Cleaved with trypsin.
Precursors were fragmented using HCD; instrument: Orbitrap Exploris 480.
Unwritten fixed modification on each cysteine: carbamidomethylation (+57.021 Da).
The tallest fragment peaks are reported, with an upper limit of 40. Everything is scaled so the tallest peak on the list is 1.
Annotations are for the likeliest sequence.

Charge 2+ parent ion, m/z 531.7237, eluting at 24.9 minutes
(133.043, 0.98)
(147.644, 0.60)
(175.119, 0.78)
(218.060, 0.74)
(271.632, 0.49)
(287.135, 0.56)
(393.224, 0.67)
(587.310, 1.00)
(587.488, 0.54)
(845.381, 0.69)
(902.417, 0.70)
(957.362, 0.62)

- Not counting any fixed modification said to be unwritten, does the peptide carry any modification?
  No modification to report.

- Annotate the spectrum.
  y1: 175.119
y3: 393.224
y5: 587.310
y7: 845.381
y8: 902.417
b2: 218.060
a1: 133.043

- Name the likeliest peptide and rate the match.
  CGEEGHFAR
Chance of being right: 0.99

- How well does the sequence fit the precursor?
  The calculated m/z is 531.7247, so the error is -1.9 ppm.

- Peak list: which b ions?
  b2.

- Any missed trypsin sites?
  No missed sites.